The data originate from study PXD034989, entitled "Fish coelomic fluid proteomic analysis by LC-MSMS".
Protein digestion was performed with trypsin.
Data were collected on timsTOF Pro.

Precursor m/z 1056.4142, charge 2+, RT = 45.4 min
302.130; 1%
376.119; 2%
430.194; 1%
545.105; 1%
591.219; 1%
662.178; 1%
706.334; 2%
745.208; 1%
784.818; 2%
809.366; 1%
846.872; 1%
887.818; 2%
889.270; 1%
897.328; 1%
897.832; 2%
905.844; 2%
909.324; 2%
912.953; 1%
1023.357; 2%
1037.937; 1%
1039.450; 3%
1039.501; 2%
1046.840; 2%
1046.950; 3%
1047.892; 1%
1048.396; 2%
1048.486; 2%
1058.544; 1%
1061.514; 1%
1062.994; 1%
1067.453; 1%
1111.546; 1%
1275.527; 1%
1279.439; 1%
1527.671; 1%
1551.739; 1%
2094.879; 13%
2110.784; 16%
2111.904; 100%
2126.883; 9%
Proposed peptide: DSVQC[Carbamidomethyl]SC[Carbamidomethyl]ADGYYLDTDDK
Estimated probability: 90%
Runners-up: nothing close
Elemental formula: C85H126N22O37S2 | Precursor error: +2.0 ppm | Share of listed intensity explained: 8% | Backbone bonds with an ion: 5 of 17 | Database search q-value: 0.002
Ion assignments: 706.334 (y6+) | 1048.396 (prec-NH3++ iso1) | 897.832 (y15-NH3++ iso1) | 905.844 (y15++) | 1023.357 (b9+) | 302.130 (b3+) | 1047.892 (prec-NH3++) | 430.194 (b4+) | 897.328 (y15-NH3++) | 1275.527 (y11+)